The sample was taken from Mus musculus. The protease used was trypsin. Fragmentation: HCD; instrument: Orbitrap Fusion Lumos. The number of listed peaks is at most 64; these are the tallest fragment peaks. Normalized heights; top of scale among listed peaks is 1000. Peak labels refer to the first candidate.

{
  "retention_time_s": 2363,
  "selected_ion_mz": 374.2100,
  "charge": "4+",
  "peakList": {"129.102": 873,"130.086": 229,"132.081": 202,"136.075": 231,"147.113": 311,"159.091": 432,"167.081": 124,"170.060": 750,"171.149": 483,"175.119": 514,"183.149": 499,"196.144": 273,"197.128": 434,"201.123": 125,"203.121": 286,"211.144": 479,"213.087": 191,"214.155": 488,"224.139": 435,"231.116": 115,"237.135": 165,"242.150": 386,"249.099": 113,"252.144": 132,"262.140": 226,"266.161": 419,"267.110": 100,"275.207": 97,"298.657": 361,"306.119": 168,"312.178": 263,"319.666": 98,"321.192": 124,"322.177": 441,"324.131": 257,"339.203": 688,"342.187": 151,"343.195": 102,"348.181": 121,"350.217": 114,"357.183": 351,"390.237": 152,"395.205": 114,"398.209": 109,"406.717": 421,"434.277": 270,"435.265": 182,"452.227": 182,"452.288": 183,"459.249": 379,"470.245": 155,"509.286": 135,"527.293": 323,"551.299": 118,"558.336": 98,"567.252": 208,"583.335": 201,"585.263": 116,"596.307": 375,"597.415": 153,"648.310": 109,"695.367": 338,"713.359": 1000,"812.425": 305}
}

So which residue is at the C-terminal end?
K, lysine.

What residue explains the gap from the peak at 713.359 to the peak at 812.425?
Gap of 99.066 observed, consistent with residue mass 99.068 for valine (V).

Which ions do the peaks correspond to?
147.113 (y1 +K), 262.140 (y2 +D), 390.237 (y3 +K), 527.293 (y4 +H), 713.359 (y6 +GE), 357.183 (y6^2), 812.425 (y7 +V), 406.717 (y7^2), 348.181 (y9^3 +MV), 242.150 (b2 +QL), 339.203 (b3 +P), 452.288 (b4 +L), 129.102 (y1-H2O), 130.086 (y1-NH3), 509.286 (y4-H2O), 319.666 (y5-H2O^2), 224.139 (b2-H2O), 321.192 (b3-H2O), 322.177 (b3-NH3), 434.277 (b4-H2O), 435.265 (b4-NH3), 214.155 (a2), 306.119 (internal-GEH-H2O), 324.131 (internal-GEH), 342.187 (internal-PLM), 395.205 (internal-EHK), 452.227 (internal-GEHK)

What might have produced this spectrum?
* QLPLMVVGEHKDK, probability 0.99

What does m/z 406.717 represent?
m/z 406.717 is due to y7^2, that is, the last 7 residues (VGEHKDK), charge 2+.

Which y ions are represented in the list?
y1, y2, y3, y4, y6, y7 and y9.

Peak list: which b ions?
b2, b3 and b4.

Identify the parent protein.
WD repeat-containing protein 47 (Wdr47, Q8CGF6), residues 879 to 891.